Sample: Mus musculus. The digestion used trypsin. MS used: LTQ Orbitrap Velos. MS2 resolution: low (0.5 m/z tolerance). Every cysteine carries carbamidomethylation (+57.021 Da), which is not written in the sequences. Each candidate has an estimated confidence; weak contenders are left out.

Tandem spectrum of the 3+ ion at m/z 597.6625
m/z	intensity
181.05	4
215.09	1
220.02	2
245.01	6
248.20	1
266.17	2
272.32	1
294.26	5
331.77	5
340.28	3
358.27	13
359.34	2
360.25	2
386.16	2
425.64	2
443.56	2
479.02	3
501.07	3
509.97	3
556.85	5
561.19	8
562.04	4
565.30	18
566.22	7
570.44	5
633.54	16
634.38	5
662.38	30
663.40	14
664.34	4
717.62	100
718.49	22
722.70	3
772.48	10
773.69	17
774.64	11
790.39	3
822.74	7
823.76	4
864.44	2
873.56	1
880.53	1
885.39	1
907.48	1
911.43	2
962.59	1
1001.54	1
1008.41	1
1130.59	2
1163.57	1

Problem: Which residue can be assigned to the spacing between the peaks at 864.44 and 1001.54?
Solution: Observed difference: 137.10. Matching residue: histidine (H). Residue mass: 137.06.

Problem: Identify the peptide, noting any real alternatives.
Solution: M[Oxidation]PLPAPALGHQPPPVPR (99%)

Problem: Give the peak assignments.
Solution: [(565.30, "y5"), (662.38, "y6"), (331.77, "y6++"), (790.39, "y7"), (633.54, "y12++"), (717.62, "y14++"), (773.69, "y15++"), (822.74, "y16++"), (245.01, "b2"), (358.27, "b3"), (864.44, "b9"), (1001.54, "b10"), (772.48, "y7-H2O"), (340.28, "b3-H2O"), (359.34, "b3 iso1"), (566.22, "y5 iso1"), (663.40, "y6 iso1")]

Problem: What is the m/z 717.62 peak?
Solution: Peak at m/z 717.62, assigned y14++: the last 14 residues (PAPALGHQPPPVPR), charge 2+.

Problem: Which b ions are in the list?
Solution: b2, b3, b9 and b10.

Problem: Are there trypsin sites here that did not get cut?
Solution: No missed cleavages.

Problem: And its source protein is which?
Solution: YLP motif-containing protein 1 (Ylpm1, Q9R0I7), residues 1033 to 1049.